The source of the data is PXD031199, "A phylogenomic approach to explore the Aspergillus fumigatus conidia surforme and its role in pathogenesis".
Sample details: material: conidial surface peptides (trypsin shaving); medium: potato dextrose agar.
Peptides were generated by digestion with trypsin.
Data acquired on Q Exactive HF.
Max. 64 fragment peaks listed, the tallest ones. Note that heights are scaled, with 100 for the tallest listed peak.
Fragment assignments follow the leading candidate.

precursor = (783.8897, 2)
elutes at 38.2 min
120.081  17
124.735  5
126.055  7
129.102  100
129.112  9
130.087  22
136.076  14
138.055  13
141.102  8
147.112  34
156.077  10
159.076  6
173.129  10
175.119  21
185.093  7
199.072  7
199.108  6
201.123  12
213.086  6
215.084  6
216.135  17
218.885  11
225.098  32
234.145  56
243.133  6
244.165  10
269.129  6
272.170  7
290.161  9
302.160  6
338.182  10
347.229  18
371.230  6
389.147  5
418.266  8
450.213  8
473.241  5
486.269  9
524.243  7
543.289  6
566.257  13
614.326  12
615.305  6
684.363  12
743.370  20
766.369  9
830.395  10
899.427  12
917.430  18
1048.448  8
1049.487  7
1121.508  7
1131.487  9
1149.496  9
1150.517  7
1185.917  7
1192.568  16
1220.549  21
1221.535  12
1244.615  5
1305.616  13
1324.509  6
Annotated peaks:
mz,ion
147.11,y_1
234.15,y_2
347.23,y_3
418.27,y_4
486.27,b_4
543.29,b_5
614.33,b_6
743.37,b_7
830.40,b_8
917.43,b_9
1220.55,b_12
129.10,y_1-H2O
130.09,y_1-NH3
216.14,y_2-H2O
899.43,b_9-H2O
450.21,b_9-H2O++
566.26,b_11-H2O++
129.11,a_1
1192.57,a_12
Top candidate: RETVGAESSMTALSK
Reliability: 99%
Modified residues: none | Explained intensity: 51% | Cleavages seen: 10 of 14 | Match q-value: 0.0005 | Cleavage: one end was not made by the enzyme | Residues the ladder does not order: R1-V4, M10-T11